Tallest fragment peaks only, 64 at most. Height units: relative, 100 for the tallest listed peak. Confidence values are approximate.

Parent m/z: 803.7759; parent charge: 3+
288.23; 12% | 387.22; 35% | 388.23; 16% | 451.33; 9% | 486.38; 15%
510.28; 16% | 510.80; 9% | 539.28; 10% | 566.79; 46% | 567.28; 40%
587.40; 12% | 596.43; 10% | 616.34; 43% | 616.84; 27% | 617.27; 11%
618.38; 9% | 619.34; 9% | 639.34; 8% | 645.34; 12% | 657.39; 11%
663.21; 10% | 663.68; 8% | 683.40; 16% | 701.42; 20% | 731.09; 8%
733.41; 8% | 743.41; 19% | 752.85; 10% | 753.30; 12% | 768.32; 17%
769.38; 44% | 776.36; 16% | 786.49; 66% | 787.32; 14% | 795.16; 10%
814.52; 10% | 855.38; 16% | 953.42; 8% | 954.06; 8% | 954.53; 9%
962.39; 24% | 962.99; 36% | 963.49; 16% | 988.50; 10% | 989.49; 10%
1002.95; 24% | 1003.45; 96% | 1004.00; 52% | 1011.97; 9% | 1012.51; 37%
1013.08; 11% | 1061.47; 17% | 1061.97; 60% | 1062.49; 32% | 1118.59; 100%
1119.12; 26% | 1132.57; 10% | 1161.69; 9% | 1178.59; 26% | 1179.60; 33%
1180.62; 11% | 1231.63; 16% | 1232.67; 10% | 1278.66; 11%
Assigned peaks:
288.23,y2
387.22,y3
486.38,y4
566.79,b8²⁺
587.40,y5
616.34,b9²⁺
639.34,y11²⁺
645.34,b4-H2O or b10²⁺
663.21,b4
683.40,y6-H2O
701.42,y6
753.30,y13²⁺
776.36,b5
814.52,y7
855.38,b13²⁺
962.99,b15²⁺
1002.95,y18²⁺ or b16-H2O²⁺
1012.51,b16²⁺
1061.97,b17²⁺
1118.59,b18²⁺
1132.57,b8
1178.59,y10
1231.63,b9
1232.67,b9 M+1
Sequence: (tmtpro)-TDAALENLVGC(cam)FLNTVVIR
Reliability: 90%
PTMs: a TMTpro tag on the N-terminus and carbamidomethylation on C11 | Elemental formula: C100[13C]7H178N26[15N]2O32S | Matched intensity: 44% | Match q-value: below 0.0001 | Precursor neutral mass: 2408.306 Da | Order not fixed by the main ion series: T1-A4, N7-L8, G10-F12

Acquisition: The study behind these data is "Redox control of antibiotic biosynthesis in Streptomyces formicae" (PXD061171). The sample originates from Streptomyces formicae. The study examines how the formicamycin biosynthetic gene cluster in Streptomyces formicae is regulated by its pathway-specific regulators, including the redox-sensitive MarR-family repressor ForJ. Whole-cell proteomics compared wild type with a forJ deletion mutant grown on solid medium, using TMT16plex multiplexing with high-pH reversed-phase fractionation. The sample: material: whole-cell biomass; medium: SFM agar; time: 5 days growth. Protease used: trypsin. Instrument: Orbitrap Eclipse; fragmentation: CID. Expect fragment mass errors of up to 0.5 m/z.